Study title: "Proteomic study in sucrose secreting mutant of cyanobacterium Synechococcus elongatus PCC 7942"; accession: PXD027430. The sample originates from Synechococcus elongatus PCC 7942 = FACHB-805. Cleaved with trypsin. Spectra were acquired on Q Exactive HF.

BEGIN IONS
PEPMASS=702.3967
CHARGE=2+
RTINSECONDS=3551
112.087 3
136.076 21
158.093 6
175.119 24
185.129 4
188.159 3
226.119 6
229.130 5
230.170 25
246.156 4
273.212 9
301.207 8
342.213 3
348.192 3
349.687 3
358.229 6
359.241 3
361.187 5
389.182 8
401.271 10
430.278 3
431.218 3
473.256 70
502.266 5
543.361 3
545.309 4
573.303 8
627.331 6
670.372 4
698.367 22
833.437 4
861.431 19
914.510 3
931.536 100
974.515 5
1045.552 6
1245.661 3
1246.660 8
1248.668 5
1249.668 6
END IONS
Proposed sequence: [+229.1629]-AGDPGAYLALAR - 99%
Mods: a TMT 6/10/11-plex tag on the N-terminus
Elemental formula: C60[13C]4H103N16[15N]O18
Matched intensity: 89%
Protein match: Phycobilisome rod-core linker polypeptide (Synpcc7942_2030, Q31LK9)
Neutral mass: 1402.779 Da
Order taken from the database: P4-G5
Peak identities:
931.536 → y(9)
473.256 → b(3)
230.170 → intact tag
175.119 → y(1)
698.367 → b(6)
136.076 → imm Y
861.431 → b(7)
273.212 → a(1)
573.303 → PGAYLA internal
301.207 → b(1)
389.182 → PGAY internal
226.119 → PGA internal
158.093 → y(1)-NH3
1045.552 → b(9)
358.229 → b(2)
627.331 → b(5)
502.266 → PGAYL internal
974.515 → b(8)
229.130 → y(2)-NH3
185.129 → LA internal
670.372 → a(6)
246.156 → y(2)
833.437 → a(7)
348.192 → AYL internal
914.510 → y(9)-NH3
112.087 → imm R-NH3
430.278 → y(4)
342.213 → y(3)-NH3
359.241 → y(3)
543.361 → y(5)